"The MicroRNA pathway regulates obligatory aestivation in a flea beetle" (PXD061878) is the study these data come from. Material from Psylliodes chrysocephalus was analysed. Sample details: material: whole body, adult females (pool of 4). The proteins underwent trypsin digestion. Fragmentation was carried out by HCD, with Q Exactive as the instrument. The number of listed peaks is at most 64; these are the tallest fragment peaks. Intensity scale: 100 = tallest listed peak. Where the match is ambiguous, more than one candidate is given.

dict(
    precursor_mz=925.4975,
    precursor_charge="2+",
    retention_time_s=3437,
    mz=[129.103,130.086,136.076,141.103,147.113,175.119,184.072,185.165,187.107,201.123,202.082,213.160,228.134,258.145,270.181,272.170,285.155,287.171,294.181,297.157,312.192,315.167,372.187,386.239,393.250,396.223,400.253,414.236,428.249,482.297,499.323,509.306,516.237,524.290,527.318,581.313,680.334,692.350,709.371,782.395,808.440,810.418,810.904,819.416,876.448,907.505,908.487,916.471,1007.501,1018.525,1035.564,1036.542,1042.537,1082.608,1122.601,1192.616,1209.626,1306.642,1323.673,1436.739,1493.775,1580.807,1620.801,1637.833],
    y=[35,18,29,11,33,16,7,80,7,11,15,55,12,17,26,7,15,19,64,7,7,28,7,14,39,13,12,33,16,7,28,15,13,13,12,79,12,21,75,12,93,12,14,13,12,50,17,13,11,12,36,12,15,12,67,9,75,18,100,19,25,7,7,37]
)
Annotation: 147.113 is y1 +K, 294.181 is y2 +F, 393.250 is y3 +V, 524.290 is y4 +M, 581.313 is y5 +G, 709.371 is y6 +Q, 808.440 is y7 +V, 907.505 is y8 +V, 1035.564 is y9 +Q, 1122.601 is y10 +S, 1209.626 is y11 +S, 1323.673 is y12 +N, 1493.775 is y14 +GL, 1580.807 is y15 +S, 1637.833 is y16 +G, 819.416 is y16++, 213.160 is b2 +VL, 270.181 is b3 +G, 414.236 is b5 +SG, 527.318 is b6 +L, 129.103 is y1-H2O, 130.086 is y1-NH3, 692.350 is y6-NH3, 1306.642 is y12-NH3, 782.395 is y15-NH3++, 1620.801 is y16-NH3, 810.418 is y16-H2O++, 810.904 is y16-NH3++, 396.223 is b5-H2O, 509.306 is b6-H2O, 185.165 is a2, 386.239 is a5, 499.323 is a6, 184.072 is int. NS-H2O, 202.082 is int. NS, 228.134 is int. LN, 258.145 is int. LGS, 285.155 is int. GLN, 297.157 is int. LNS-H2O, 315.167 is int. LNS, 372.187 is int. SGLN
ID: VLGSGLNSSQVVQGMVFK [99%]
Modified residues: none | Chemical formula: C81H136N22O25S | Precursor error: +2.0 ppm | Bonds covered: 16 of 17 | From protein: T-complex protein 1 subunit theta (PSYICH_LOCUS4085, A0A9P0CHY5) | Protein positions: 207-224 | Taxon: Psylliodes chrysocephalus | Residues whose order the peaks leave open: V1-L2